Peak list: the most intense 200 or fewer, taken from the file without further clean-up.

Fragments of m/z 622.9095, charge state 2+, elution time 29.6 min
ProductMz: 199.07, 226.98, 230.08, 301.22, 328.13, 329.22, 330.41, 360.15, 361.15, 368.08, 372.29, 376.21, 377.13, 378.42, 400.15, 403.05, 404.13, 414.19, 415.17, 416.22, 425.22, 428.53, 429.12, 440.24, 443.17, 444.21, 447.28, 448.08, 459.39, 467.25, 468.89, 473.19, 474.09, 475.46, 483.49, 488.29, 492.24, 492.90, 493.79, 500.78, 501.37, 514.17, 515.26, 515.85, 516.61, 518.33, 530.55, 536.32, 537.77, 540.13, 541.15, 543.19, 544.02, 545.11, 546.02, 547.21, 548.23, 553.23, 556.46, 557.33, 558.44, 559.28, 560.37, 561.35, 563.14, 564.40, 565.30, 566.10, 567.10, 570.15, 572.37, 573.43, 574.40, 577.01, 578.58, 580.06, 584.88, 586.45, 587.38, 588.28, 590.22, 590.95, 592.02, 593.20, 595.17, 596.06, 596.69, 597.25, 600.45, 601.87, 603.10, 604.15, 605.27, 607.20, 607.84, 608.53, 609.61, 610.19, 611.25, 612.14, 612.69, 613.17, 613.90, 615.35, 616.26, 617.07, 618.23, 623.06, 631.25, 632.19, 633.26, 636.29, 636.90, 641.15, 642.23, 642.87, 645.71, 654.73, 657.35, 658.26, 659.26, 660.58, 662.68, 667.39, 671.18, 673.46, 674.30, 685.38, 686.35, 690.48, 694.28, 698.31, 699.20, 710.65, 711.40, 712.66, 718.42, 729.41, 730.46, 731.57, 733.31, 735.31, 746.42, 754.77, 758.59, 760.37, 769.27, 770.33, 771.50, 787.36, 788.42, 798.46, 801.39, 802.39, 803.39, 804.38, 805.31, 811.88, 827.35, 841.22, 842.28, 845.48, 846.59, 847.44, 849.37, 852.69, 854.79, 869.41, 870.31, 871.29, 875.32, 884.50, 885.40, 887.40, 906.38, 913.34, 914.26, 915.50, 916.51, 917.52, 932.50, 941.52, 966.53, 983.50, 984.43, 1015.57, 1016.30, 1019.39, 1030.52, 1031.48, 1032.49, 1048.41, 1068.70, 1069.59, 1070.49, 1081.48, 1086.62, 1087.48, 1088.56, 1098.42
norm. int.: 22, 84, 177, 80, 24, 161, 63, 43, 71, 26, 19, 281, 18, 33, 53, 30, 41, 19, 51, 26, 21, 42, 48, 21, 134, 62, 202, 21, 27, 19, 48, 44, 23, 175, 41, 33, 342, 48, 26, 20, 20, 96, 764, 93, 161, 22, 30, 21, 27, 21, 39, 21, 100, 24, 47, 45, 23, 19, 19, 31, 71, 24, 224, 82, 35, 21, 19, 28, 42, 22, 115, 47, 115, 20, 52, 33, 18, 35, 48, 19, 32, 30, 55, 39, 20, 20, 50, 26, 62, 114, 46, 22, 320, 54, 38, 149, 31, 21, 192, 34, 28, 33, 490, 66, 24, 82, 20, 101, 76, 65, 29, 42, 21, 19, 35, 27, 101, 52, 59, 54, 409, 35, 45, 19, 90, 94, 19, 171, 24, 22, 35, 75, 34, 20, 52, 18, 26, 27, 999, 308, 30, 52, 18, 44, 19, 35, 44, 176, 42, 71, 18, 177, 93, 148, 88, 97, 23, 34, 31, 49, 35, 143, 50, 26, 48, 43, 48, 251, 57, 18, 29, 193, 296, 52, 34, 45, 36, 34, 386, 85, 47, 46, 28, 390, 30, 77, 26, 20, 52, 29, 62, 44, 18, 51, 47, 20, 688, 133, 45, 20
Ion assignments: [(376.21, "y1 +K(tmt)"), (447.28, "y2 +A"), (560.37, "y3 +L"), (673.46, "y4 +L"), (730.46, "y5 +G"), (845.48, "y6 +D"), (916.51, "y7 +A"), (329.22, "b1 +(tmt)-V"), (400.15, "b2 +A"), (515.26, "b3 +D"), (572.37, "b4 +G"), (685.38, "b5 +L"), (798.46, "b6 +L"), (869.41, "b7 +A"), (301.22, "a1"), (613.90, "p-H2O^2"), (377.13, "y1 iso1"), (448.08, "y2 iso1"), (561.35, "y3 iso1"), (573.43, "b4 iso1"), (674.30, "y4 iso1"), (686.35, "b5 iso1"), (731.57, "y5 iso1"), (846.59, "y6 iso1"), (870.31, "b7 iso1"), (917.52, "y7 iso1")]
Possible peptides:
1) (tmt)-VADGLLAK(tmt) (0.99)
PTMs: a TMT 6/10/11-plex tag on the N-terminus and a TMT 6/10/11-plex tag on K8 | Elemental formula: C51[13C]8H103N11[15N]2O15 | Monoisotopic mass: 1243.7906 Da | Precursor mass error: +11.1 ppm | Bond coverage: 7 of 7 | Species: Escherichia coli | Measured neutral mass: 1243.804 Da | Termini: one end was not made by the enzyme | Residues the ladder does not order: none

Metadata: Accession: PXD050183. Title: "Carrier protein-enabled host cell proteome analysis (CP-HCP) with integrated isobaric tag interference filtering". The sample analysed here came from Escherichia coli. The digestion used trypsin. Instrument = Orbitrap Fusion; fragmentation = CID. Fragments were measured at unit resolution, so match them within 0.5 m/z.